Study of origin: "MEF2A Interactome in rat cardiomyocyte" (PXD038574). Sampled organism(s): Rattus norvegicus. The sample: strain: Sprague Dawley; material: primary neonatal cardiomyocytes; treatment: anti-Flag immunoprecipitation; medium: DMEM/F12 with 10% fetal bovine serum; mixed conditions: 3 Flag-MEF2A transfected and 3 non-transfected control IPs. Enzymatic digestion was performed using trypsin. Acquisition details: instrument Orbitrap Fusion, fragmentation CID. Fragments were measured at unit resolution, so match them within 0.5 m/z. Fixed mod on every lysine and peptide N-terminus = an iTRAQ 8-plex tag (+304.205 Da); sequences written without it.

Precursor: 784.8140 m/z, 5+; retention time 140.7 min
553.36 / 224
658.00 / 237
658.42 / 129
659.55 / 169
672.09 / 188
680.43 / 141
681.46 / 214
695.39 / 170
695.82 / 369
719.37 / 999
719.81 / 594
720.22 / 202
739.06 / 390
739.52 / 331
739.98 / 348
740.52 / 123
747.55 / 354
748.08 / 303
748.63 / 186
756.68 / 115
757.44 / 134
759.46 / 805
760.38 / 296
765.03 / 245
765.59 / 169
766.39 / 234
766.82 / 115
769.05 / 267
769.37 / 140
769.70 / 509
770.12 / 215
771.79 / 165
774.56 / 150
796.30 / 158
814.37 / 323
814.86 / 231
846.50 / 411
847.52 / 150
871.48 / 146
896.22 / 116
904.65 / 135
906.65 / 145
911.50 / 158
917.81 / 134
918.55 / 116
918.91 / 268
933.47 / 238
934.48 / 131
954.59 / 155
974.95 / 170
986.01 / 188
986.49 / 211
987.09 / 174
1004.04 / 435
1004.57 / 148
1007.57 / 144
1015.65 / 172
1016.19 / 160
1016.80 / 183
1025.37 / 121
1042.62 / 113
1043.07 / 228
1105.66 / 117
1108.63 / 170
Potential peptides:
1. IITHPNFN(deam)GNTLDNDIMLIKLSSPATLN(deam)SR [0.35]
2. IITHPNFNGNTLDN(deam)DIMLIKLSSPATLN(deam)SR [0.20]
3. IITHPNFNGNTLDNDIMLIKLSSPATLN(deam)SR as its M+1 isotope [0.10]
4. IITHPNFNGN(deam)TLDNDIMLIKLSSPATLN(deam)SR [0.05]
5. something else [0.30]
Neutral mass: 3919.034 Da
What each peak is under the best match: 759.46 y7, 846.50 y8, 760.38 y7 13C, 933.47 y9, 1043.07 b16^2+, 986.49 b15^2+, 1108.63 b17^2+, 847.52 y8 13C, 934.48 y9 13C